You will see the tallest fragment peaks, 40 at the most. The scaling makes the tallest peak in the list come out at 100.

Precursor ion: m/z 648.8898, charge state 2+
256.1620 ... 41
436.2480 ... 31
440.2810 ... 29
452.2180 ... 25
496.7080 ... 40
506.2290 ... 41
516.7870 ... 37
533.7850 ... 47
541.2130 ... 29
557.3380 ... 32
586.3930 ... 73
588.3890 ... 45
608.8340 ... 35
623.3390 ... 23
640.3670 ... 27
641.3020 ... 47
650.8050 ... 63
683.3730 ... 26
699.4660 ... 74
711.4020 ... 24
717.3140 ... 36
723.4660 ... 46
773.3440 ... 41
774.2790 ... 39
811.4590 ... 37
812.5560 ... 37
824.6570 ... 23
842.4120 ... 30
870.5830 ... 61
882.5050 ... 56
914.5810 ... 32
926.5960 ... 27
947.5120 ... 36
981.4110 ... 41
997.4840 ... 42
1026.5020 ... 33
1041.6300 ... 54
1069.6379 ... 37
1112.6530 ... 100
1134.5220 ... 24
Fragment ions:
- b3, 256.1620
- y6, 586.3930
- y7, 699.4660
- b8, 711.4020
- y8, 812.5560
- y10, 926.5960
- y11, 1041.6300
- y12, 1112.6530
Rank 1: ALADGGLLVLLGGK
Chance of being right: 0.90
PTMs: none
Chemical formula: C59H105N15O17
Cleavages seen: 6 of 13
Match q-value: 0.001
Residues the ladder does not order: A1-L2, V9-K14

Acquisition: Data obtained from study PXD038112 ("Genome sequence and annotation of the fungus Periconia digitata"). Organism of origin: Periconia digitata. Sample details: strain: Y3 (CNCM I-4278); material: mycelium. Cleavage enzyme: trypsin. Instrument used: timsTOF Pro.